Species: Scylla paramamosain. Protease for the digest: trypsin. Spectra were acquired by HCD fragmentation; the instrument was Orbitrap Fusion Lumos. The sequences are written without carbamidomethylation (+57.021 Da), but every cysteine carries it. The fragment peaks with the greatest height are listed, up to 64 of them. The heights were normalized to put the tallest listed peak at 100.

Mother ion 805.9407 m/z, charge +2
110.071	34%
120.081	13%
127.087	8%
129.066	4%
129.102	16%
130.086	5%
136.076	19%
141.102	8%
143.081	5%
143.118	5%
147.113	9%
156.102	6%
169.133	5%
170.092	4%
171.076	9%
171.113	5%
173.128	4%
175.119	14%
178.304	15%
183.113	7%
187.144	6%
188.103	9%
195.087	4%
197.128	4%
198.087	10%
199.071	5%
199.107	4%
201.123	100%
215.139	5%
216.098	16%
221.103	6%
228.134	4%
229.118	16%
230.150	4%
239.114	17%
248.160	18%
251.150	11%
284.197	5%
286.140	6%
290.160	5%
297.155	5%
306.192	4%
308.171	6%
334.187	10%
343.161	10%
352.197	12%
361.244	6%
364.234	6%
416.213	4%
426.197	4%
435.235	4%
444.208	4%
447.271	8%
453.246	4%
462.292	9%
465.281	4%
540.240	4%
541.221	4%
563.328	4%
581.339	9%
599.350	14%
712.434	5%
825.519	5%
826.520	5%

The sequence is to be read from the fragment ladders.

The precursor has m/z 805.9407 and charge 2+, which gives a neutral mass of 1609.867 Da.

Here is the y series, read from the C-terminus and starting from water plus a proton (19.018):
y1 147.113: +128.095 = K
y2 248.160: +101.047 = T
y3 361.244: +113.084 = L/I
y4 462.292: +101.048 = T
y5 599.350: +137.058 = H
y6 712.434: +113.084 = L/I
y7 825.519: +113.085 = L/I
MH+ exceeds the last y ion by 785.36, corresponding to a gap, not read here

b-ion series, N-terminus onward, starting at 1.007 (a proton):
b2 229.118: +228.111 = a gap that could be D + L/I, or E + V, or M + P
b3 343.161: +114.043 = N
b4 444.208: +101.047 = T

From b 444.208, y 825.519 and the neutral mass: 342.15 = a gap, not read here

Combined: <228.111>NT<342.15>LLHTLTK. These steps give only the mass of each gap. Read L as L or I.

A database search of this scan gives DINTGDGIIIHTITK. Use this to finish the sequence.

DI accounts for the 228.111 gap (calc. 228.111).
GDGI accounts for the 342.15 gap (calc. 342.154).
The peptide's calculated mass is 1609.868 Da.

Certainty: almost certain, 99%
Annotated peaks: 110.071 is imm. H; 129.102 is y1-H2O; 130.086 is y1-NH3; 143.118 is internal GI-CO; 147.113 is y1; 171.113 is internal GI; 187.144 is internal TI-CO; 188.103 is internal NT-CO; 197.128 is internal TI-H2O; 198.087 is internal NT-H2O; 201.123 is a2; 215.139 is internal TI; 216.098 is internal NT; 221.103 is internal HT-H2O; 228.134 is internal IN; 229.118 is b2; 230.150 is y2-H2O; 239.114 is internal HT; 248.160 is y2; 251.150 is internal IH; 284.197 is internal GII; 286.140 is internal DGI; 334.187 is internal IHT-H2O; 343.161 is b3; 352.197 is internal IHT; 361.244 is y3; 364.234 is internal IIH; 416.213 is a4; 426.197 is b4-H2O; 444.208 is b4; 453.246 is internal HTIT; 462.292 is y4; 465.281 is internal IIHT; 581.339 is y5-H2O; 599.350 is y5; 712.434 is y6; 825.519 is y7; 826.520 is y7 iso1